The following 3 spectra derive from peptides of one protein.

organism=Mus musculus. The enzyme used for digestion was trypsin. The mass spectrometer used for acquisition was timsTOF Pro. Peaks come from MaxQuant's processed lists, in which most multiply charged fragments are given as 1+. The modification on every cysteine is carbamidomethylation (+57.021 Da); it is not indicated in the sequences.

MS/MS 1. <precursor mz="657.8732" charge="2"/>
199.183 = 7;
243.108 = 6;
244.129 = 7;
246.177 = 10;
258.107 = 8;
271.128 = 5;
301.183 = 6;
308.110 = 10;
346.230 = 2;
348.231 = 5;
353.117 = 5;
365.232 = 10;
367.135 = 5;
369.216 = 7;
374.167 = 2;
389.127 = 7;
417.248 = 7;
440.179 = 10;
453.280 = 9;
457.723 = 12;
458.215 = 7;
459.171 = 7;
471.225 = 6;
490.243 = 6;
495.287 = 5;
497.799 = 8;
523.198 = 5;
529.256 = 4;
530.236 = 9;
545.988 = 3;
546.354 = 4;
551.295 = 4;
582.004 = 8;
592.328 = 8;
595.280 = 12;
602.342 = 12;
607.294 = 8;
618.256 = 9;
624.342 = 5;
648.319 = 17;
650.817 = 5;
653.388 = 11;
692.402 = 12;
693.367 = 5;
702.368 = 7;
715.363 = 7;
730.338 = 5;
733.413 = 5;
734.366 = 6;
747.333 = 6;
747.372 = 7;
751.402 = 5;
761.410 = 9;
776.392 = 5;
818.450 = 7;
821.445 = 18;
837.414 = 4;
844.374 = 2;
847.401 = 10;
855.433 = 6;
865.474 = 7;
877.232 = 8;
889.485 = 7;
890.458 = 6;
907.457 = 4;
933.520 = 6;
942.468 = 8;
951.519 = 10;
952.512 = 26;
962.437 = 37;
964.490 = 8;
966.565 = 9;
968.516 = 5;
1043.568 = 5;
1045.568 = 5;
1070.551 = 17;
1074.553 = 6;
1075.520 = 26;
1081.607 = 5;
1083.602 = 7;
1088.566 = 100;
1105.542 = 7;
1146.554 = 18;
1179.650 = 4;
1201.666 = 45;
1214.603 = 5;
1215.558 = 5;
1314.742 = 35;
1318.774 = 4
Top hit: ILHSIQEFISK 0.99
Peak identities:
199.183: a2
346.230: b3-H2O
592.328: y10-H2O++
692.402: b6
734.366: y6-NH3
751.402: y6
821.445: b7
933.520: y8-H2O
951.519: y8
968.516: b8
1070.551: y9-H2O
1081.607: b9
1088.566: y9
1201.666: y10
1314.742: precursor

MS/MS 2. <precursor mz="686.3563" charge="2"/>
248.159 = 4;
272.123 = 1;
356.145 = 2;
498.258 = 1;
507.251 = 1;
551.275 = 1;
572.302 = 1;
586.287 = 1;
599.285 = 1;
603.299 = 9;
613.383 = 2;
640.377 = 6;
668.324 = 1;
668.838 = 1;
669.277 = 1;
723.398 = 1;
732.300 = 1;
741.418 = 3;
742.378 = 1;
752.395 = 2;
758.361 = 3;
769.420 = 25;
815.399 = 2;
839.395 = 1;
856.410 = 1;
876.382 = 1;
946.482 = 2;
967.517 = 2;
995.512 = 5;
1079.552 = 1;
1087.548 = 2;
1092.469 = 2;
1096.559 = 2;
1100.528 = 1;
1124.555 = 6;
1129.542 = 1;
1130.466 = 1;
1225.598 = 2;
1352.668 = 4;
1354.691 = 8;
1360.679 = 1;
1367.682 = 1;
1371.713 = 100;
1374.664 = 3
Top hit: RQELIEPEETK 0.99
Peak identities:
248.159: y2
356.145: internal EPE
498.258: b8++
603.299: y5
640.377: b5
741.418: a6
752.395: b6-NH3
769.420: b6
967.517: a8
995.512: b8
1087.548: y9
1096.559: a9
1124.555: b9
1225.598: b10
1371.713: precursor

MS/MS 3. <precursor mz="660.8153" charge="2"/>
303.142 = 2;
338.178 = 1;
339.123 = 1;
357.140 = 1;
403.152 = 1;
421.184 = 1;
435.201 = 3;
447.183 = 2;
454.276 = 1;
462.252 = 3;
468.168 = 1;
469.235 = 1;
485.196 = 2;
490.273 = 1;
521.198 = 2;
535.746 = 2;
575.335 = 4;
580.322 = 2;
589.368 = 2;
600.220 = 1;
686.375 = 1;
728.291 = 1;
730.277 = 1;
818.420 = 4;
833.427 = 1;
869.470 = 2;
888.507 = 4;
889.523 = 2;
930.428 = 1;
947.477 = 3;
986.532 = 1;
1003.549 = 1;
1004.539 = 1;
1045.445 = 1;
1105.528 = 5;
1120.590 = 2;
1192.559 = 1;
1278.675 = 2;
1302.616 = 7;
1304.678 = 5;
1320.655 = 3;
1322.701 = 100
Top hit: QSGTENELSDIK 0.99
Peak identities:
357.140: b4-NH3
462.252: y4
485.196: b5-H2O
575.335: y5
600.220: b6-NH3
818.420: y7
930.428: y8-NH3
1105.528: y10
1192.559: y11

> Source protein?
Fibrous sheath-interacting protein 2 (Fsip2, A2ARZ3).